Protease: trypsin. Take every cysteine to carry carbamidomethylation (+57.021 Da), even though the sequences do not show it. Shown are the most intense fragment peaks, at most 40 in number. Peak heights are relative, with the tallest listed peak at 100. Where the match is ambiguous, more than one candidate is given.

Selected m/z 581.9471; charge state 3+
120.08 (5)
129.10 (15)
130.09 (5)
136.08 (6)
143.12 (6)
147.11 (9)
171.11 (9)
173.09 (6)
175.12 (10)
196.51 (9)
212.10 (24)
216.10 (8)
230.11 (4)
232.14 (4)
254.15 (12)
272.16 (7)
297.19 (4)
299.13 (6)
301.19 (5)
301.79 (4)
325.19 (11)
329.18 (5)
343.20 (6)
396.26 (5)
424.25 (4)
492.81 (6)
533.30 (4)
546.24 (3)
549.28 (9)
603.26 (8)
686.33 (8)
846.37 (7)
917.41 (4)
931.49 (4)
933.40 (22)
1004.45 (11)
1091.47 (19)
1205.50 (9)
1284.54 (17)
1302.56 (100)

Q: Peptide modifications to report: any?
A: No modification to report.

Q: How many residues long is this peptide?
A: The peptide is 16 residues long.

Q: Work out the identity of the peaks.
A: y1 +R 175.12, y4 +TCL 549.28, y5 +H 686.33, y6 +C 846.37, y7 +S 933.40, y8 +A 1004.45, y9 +S 1091.47, y9²⁺ 546.24, y10 +N 1205.50, y10²⁺ 603.26, y11 +P 1302.56, b2 +LG 171.11, b3 +T 272.16, b4 +A 343.20, y11-H2O 1284.54, b3-H2O 254.15, b4-H2O 325.19, b5-H2O 424.25, a2 143.12, internal TA 173.09, internal PN 212.10, internal GTA 230.11, internal PNS 299.13, internal GTAV 329.18

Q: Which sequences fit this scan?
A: LGTAVPNSASCHTCLR [secure]

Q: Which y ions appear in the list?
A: y1, y4, y5, y6, y7, y8, y9, y10 and y11.